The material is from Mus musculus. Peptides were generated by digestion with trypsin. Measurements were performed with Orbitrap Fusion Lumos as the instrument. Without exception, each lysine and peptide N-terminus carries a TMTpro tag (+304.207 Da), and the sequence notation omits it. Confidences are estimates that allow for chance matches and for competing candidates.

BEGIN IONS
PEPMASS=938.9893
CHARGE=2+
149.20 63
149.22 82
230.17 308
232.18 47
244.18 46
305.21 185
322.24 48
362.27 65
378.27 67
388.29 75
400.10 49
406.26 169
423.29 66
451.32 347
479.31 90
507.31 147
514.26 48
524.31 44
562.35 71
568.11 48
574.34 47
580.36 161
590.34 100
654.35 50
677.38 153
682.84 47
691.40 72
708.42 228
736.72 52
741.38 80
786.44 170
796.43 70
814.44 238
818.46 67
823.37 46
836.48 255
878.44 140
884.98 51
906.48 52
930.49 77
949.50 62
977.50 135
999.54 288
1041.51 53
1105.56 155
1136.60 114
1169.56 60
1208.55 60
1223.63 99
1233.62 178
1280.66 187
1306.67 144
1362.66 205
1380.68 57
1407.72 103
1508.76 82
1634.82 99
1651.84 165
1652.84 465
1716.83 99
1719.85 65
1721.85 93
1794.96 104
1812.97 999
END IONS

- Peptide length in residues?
  It has 10 residues.

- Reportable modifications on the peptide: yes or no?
  Yes, as follows: oxidation on M3.

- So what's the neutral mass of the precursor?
  First m/z − 1.00728, then × 2: 1875.964 Da.

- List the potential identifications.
  TTM[Oxidation]SHYQQEK
Estimated probability: 0.99

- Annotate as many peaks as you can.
  305.21 (whole tag); 378.27 (a1+); 406.26 (b1+); 451.32 (y1+); 479.31 (a2+); 507.31 (b2+); 562.35 (y2-H2O+); 580.36 (y2+); 590.34 (b3-CH4SO+); 654.35 (b3+); 677.38 (b4-CH4SO+); 691.40 (y3-NH3+); 708.42 (y3+); 741.38 (b4+); 814.44 (b5-CH4SO+); 818.46 (y4-H2O+); 836.48 (y4+); 878.44 (b5+); 977.50 (b6-CH4SO+); 999.54 (y5+); 1041.51 (b6+); 1105.56 (b7-CH4SO+); 1136.60 (y6+); 1169.56 (b7+); 1223.63 (y7+); 1233.62 (b8-CH4SO+); 1306.67 (y8-CH4SO+); 1362.66 (b9-CH4SO+); 1407.72 (y9-CH4SO+)

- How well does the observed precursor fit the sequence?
  A theoretical m/z of 938.9896 puts the error at -0.3 ppm.